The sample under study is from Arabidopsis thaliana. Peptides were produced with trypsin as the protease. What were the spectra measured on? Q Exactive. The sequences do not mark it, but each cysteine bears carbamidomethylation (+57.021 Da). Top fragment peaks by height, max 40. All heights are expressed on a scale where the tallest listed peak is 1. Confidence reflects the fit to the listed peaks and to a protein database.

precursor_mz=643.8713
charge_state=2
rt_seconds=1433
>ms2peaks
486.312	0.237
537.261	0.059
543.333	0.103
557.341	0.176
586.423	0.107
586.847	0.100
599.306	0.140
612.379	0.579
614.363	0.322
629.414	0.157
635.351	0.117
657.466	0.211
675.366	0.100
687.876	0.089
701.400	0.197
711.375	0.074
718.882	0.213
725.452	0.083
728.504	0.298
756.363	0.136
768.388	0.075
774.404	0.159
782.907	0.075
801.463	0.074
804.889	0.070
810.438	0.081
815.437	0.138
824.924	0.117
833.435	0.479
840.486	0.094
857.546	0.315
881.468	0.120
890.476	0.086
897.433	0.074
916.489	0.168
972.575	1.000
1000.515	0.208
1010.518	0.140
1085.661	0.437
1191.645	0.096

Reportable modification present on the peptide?
None.

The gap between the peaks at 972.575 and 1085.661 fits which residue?
A gap of 113.086 fits leucine or isoleucine (L/I), residue mass 113.084.

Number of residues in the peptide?
A total of 12 residues.

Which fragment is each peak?
543.333 (y10^2) | 586.847 (y11^2) | 635.351 (parent-NH3^2) | 657.466 (y6) | 728.504 (y7) | 857.546 (y8) | 972.575 (y9) | 1085.661 (y10)

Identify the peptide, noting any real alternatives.
NSLDEAAVLVKK
Assignment confidence: confident
Runners-up: none

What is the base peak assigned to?
You are looking at y9 at m/z 972.575, which corresponds to the last 9 residues (DEAAVLVKK), charge 1+.

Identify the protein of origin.
F14M2.10 protein (F14M2.10, Q9LQ30), residues 258 to 269 (not unique: other genes encoding it, 5).